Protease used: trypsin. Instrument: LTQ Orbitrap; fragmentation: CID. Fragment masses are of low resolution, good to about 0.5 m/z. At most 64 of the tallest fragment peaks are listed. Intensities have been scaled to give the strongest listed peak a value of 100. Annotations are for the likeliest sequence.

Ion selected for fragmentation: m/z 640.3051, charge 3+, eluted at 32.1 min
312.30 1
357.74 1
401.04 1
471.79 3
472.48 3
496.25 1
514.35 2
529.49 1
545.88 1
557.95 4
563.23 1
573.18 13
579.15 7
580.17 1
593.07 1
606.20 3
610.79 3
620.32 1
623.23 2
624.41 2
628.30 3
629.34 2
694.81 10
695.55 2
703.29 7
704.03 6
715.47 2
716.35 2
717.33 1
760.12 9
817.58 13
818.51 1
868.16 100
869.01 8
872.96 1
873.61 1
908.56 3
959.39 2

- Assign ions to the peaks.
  {"y7^2": 471.79, "y9^2": 557.95, "y11^2": 703.29, "y12^2": 760.12, "y13^2": 817.58, "y14^2": 868.16, "y14^3": 579.15, "b5": 514.35, "y14-H2O^3": 573.18, "b6-H2O": 624.41}

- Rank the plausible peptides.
  #1 AITDIQYGDVEHEWSR (very high)

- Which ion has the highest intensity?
  The signal at m/z 868.16 corresponds to y14^2, namely the last 14 residues (TDIQYGDVEHEWSR), charge 2+.

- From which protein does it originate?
  Branched-chain amino acid aminotransferase, putative (30M24.285, Q586R0), residues 346 to 361; the same sequence is also encoded elsewhere (other genes: 1).

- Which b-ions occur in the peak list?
  b5.

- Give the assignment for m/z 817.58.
  At m/z 817.58 the ion is y13^2, which denotes the last 13 residues (DIQYGDVEHEWSR), charge 2+.